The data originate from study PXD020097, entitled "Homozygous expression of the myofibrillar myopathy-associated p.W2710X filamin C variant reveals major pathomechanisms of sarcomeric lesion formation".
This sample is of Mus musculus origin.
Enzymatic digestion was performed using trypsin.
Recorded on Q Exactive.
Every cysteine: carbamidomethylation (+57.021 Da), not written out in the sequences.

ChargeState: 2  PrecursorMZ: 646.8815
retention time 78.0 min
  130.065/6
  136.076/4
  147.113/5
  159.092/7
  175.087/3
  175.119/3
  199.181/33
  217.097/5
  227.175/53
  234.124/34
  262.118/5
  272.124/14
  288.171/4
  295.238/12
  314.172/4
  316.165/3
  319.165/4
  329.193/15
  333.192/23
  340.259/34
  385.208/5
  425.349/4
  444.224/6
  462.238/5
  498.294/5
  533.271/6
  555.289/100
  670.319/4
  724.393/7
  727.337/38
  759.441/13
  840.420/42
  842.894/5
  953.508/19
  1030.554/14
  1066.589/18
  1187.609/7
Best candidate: LLLLIGDPEGPR
Certainty: 0.99
Elemental formula: C59H101N15O17
Calculated monoisotopic mass: 1291.7500 Da
Precursor mass error: -1.2 ppm
Intensity explained: 63%
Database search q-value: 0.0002
Neutral mass: 1291.748 Da
Order not shown by the fragments: P8-E9, G10-P11
Labelled peaks: y1 175.119 | a2 199.181 | b2 227.175 | y3 329.193 | b3 340.259 | y5 555.289 | y6 670.319 | y7 727.337 | y8 840.420 | y9 953.508 | y10 1066.589